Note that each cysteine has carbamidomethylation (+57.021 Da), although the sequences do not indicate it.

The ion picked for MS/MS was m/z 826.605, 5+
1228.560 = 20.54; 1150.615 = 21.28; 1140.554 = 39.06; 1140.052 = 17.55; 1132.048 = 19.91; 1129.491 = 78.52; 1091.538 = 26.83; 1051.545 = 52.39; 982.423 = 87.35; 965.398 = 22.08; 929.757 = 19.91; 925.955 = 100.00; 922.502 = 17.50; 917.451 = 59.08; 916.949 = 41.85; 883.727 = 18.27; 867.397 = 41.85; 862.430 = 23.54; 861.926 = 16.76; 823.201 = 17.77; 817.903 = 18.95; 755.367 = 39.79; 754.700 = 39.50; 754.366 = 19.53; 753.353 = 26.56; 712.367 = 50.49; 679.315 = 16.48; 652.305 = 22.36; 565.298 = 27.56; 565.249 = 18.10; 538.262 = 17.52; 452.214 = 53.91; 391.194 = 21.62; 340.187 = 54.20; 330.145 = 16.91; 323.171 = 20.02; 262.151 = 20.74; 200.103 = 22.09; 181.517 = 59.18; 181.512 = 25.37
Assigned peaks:
- 262.151: y2
- 391.194: y3
- 538.262: y4
- 652.305: y5
- 753.353: y6
- 867.397: y7
- 982.423: y8
- 1129.491: y9
- 565.249: y9++
- 1228.560: y10
- 1140.052: y19++
- 861.926: b17++
- 925.955: b18++
- 965.398: y8-NH3
- 330.145: b3-NH3
- 916.949: b18-H2O++
- 917.451: b18-NH3++
- 823.201: prec-NH3^5
- 200.103: internal AQ
- 323.171: internal QPP
- 340.187: internal PLE
- 452.214: internal PPQE
- 565.298: internal PPQEL
- 712.367: internal PPQELF
- 862.430: b17++ iso1
- 1140.554: y19++ iso1
Peptide matches: {"QFAAQDVAELVHGEGVAQPPQELFPLEVFDNTNFESR": 0.90}
Calculated monoisotopic mass: 4127.9865 Da; Intensity explained: 70%; Precursor neutral mass: 4127.989 Da

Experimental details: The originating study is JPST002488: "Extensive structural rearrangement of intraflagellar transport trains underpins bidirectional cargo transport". The analysed material came from Chlamydomonas reinhardtii. Recorded for this sample: strain: CC-4422 (dhc1b-3, mt+); genotype: dhc1b-3 temperature-sensitive dynein-2 heavy chain mutant; material: cilia; treatment: 34 °C for 10 hours, in situ DSSO cross-linking; medium: Tris-acetate-phosphate (TAP); extract: DSSO cross-linked peptides, size exclusion chromatography fraction; fraction: SEC B2. The enzyme used for digestion was trypsin. Note that the instrument was Orbitrap Eclipse.